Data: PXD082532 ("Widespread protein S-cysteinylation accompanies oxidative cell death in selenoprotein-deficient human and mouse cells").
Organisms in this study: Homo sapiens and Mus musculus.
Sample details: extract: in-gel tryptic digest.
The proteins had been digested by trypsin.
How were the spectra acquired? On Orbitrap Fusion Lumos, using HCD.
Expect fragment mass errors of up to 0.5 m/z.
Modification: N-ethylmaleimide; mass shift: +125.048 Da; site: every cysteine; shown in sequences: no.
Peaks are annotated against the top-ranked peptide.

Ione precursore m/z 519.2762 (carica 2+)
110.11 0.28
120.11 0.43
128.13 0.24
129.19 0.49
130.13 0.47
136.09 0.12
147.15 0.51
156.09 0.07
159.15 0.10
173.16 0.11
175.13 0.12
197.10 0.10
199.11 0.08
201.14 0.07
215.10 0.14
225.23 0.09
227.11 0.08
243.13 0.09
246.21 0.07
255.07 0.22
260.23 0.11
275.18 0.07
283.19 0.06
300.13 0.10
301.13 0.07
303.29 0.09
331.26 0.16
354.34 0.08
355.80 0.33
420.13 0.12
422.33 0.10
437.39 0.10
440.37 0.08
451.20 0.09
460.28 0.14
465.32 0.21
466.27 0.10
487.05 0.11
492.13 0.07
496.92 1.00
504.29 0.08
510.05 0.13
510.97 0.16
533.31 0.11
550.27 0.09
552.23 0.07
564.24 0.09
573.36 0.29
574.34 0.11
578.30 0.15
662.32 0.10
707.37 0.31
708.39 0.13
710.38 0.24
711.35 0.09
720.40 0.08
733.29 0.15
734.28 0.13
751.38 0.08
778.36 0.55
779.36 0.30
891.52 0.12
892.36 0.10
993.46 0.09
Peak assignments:
* 147.15 = y1 +K
* 260.23 = y2 +L
* 331.26 = y3 +A
* 460.28 = y4 +E
* 573.36 = y5 +L
* 710.38 = y6 +H
* 355.80 = y6^2+
* 465.32 = b3 +CVH
* 578.30 = b4 +L
* 707.37 = b5 +E
* 354.34 = b5^2+
* 778.36 = b6 +A
* 891.52 = b7 +L
* 129.19 = y1-H2O
* 201.14 = a1
* 300.13 = a2
* 550.27 = a4
* 110.11 = immonium H
* 574.34 = y5 isotope
* 708.39 = b5 isotope
* 711.35 = y6 isotope
* 779.36 = b6 isotope
Possible peptides: {"CVHLEALK": "99%"}
Modifications: only the fixed ones
Error: +0.3 ppm
Matched intensity: 45%
Cleavages seen: 6 of 7
Order taken from the database: C1-V2